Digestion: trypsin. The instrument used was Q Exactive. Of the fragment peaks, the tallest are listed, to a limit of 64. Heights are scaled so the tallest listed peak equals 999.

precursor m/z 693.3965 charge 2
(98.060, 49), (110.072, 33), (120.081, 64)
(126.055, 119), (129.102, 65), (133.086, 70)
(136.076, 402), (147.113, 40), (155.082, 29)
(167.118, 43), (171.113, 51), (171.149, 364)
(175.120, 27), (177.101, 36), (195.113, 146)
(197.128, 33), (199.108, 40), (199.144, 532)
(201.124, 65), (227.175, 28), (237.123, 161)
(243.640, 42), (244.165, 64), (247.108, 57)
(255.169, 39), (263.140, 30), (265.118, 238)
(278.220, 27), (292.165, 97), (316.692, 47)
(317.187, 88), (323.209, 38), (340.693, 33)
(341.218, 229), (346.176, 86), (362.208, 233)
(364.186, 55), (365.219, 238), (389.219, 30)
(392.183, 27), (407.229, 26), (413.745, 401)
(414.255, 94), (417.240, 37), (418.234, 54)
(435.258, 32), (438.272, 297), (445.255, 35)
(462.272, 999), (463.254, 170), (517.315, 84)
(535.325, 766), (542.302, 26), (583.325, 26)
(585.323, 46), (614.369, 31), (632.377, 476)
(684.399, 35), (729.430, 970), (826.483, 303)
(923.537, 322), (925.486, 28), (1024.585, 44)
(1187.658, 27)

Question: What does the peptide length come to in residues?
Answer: 13 residues in total.

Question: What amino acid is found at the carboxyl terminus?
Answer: Lysine, written K.

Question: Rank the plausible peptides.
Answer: VVYTPPPPPPPPK
ID confidence: very high
Other contenders: nothing close

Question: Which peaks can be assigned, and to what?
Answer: 147.113 is y1; 244.165 is y2; 341.218 is y3; 438.272 is y4; 535.325 is y5; 632.377 is y6; 316.692 is y6^2+; 729.430 is y7; 365.219 is y7^2+; 826.483 is y8; 413.745 is y8^2+; 923.537 is y9; 462.272 is y9^2+; 1024.585 is y10; 1187.658 is y11; 199.144 is b2; 362.208 is b3; 463.254 is b4; 129.102 is y1-H2O; 323.209 is y3-H2O; 585.323 is y11-H2O^2+; 542.302 is b5-H2O; 171.149 is a2; 435.258 is a4; 167.118 is internal PP-CO; 171.113 is internal TP-CO; 195.113 is internal PP; 199.108 is internal TP; 237.123 is internal YT-CO; 247.108 is internal YT-H2O; 263.140 is internal VY; 265.118 is internal YT; 292.165 is internal PPP; 346.176 is internal VYT-H2O; 364.186 is internal VYT; 389.219 is internal PPPP; 583.325 is internal PPPPPP; 136.076 is immonium Y

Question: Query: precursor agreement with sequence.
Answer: Computed m/z 693.3950, giving +2.1 ppm error.

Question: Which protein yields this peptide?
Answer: Uncharacterized protein (Dmel\CG32241, Q8IRB3), residues 177 to 189.

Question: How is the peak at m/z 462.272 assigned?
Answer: m/z 462.272 is assigned as y9^2+, that is, the last 9 residues (PPPPPPPPK), charge 2+.

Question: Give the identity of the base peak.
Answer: The ion observed at m/z 462.272 is y9^2+. It represents the last 9 residues (PPPPPPPPK), charge 2+.